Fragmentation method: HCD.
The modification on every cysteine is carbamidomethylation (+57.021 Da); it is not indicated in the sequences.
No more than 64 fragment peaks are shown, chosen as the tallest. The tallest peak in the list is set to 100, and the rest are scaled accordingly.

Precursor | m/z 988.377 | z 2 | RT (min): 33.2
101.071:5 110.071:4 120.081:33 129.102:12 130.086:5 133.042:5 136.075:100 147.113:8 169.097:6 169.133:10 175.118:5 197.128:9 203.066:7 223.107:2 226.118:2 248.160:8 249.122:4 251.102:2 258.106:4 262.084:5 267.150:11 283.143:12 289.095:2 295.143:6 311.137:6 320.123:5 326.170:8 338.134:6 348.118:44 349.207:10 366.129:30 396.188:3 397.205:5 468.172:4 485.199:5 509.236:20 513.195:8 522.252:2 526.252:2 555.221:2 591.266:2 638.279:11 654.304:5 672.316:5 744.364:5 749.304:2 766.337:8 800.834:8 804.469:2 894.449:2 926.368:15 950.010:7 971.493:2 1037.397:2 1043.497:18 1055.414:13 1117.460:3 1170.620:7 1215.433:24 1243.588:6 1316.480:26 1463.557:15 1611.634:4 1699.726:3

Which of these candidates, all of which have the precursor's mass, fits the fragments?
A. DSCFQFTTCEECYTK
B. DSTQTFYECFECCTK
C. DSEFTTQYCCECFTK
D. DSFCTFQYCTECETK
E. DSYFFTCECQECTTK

It's E: DSYFFTCECQECTTK. Matching b and y ions: 3 for A, 3 for B, 4 for C, 3 for D and 14 for E.

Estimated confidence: 99%
Labelled peaks: {"immonium Q": 101.071, "immonium F": 120.081, "y1-H2O": 129.102, "y1-NH3": 130.086, "immonium C(cam)": 133.042, "immonium Y": 136.075, "y1": 147.113, "b2": 203.066, "int. SY-CO": 223.107, "y2": 248.160, "int. FT": 249.122, "int. SY": 251.102, "int. QE": 258.106, "int. TC": 262.084, "int. FF-CO": 267.150, "int. YF-CO": 283.143, "int. CQ": 289.095, "int. FF": 295.143, "int. YF": 311.137, "a3": 338.134, "b3-H2O": 348.118, "y3": 349.207, "b3": 366.129, "int. FFT": 396.188, "a4": 485.199, "y4": 509.236, "b4": 513.195, "y5": 638.279, "y6-NH3": 749.304, "y6": 766.337, "y7": 926.368, "y8-H2O": 1037.397, "y8": 1055.414, "y9": 1215.433, "y10": 1316.480, "y11": 1463.557}